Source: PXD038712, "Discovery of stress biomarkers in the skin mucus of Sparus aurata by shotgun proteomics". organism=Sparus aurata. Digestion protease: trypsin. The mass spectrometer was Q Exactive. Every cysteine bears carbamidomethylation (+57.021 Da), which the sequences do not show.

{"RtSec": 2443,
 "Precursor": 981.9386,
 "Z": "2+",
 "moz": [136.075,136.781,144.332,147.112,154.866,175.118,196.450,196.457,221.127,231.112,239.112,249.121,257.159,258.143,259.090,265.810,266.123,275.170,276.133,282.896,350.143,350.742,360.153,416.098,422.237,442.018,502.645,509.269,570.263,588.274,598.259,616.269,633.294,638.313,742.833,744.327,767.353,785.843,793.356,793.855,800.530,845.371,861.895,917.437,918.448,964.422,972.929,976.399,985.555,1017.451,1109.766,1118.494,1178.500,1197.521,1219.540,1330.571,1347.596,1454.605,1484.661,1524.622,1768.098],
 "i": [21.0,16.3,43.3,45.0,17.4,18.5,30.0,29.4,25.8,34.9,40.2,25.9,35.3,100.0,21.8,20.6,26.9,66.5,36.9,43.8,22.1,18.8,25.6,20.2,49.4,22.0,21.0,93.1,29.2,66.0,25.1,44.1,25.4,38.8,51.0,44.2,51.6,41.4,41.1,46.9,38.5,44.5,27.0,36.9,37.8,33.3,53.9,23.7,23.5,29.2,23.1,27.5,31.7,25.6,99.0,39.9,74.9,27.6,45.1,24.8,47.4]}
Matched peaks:
y1 +K	147.112
y2 +Q	275.170
y3 +F	422.237
y4 +S	509.269
y5 +E	638.313
y6 +E	767.353
y8 +SY	1017.451
y9 +T	1118.494
y10 +T	1219.540
y11 +Q	1347.596
y12 +H	1484.661
y12²⁺	742.833
y13²⁺ +T	793.356
b2 +FT	249.121
b5 +ETH	616.269
b6 +Q	744.327
b7 +T	845.371
b12	1454.605
y2-H2O	257.159
y2-NH3	258.143
y11-NH3	1330.571
b2-H2O	231.112
b3-H2O	360.153
b5-H2O	598.259
b10-H2O	1178.500
a2	221.127
a5	588.274
parent-H2O²⁺	972.929
internal TH	239.112
internal EE	259.090
internal HQ	266.123
internal FQ	276.133
Y immonium	136.075
y13²⁺ isotope	793.855
Interpretation: FTETHQTTSYEESFQK 99%
Modifications: none; Elemental formula: C86H123N21O32; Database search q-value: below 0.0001; Protein match: Uncharacterized LOC115591284 (LOC115591284, A0A671UTC1); Order not shown by the fragments: F1-T2, S9-Y10